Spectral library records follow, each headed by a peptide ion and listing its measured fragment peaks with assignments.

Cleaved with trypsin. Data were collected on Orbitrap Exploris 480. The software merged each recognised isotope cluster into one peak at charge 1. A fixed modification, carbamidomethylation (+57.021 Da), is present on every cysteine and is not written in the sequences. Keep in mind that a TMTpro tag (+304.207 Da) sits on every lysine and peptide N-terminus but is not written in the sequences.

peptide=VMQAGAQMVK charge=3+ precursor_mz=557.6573
120.080	6	?
175.118	11	?
200.103	5	internal AGA
203.121	2	?
227.080	23	?
230.169	5	?
302.411	3	?
305.214	8	cleaved tag
367.712	6	?
389.285	3	?
396.242	3	?
397.225	4	?
404.282	18	b(1)
418.297	6	?
438.528	2	?
451.319	29	y(1)
459.324	2	?
518.337	7	?
526.313	6	?
535.322	20	b(2)
550.387	25	y(2)
552.348	4	?
576.368	4	?
663.380	46	b(3)
681.428	4	y(3)
682.431	7	?
698.325	2	?
707.409	4	?
735.417	13	?
791.439	15	b(5)
794.438	6	?
862.476	5	b(6)
863.476	5	b(6) M+1
886.453	4	?
955.480	10	?
956.484	19	?
958.487	14	?
959.488	100	?
987.487	3	?
1460.394	2	?
Estimated confidence: firm

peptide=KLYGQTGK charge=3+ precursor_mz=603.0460
210.025	4	?
227.074	5	?
227.085	5	?
230.170	17	?
232.177	3	?
305.214	7	cleaved tag
323.224	4	?
353.219	2	?
411.805	4	?
425.238	4	?
425.803	10	b(2)(2+)
451.318	3	y(1)
493.336	2	?
507.337	7	b(3)(2+)
582.393	6	?
609.388	10	y(3)
696.479	3	?
737.446	2	y(4)
737.513	13	b(1)
752.459	4	?
789.481	3	?
794.469	15	y(5)
858.543	2	?
915.494	2	?
957.532	4	y(6)
958.535	4	y(6) M+1
1043.616	3	?
1070.613	8	y(7)
1070.682	6	b(4)
1198.741	6	b(5)
1348.797	2	?
1421.842	6	?
1423.834	4	?
1478.860	9	?
1481.861	3	?
1487.847	21	?
1496.877	86	?
1647.987	36	?
1651.998	100	?
1807.122	42	prec
Estimated confidence: firm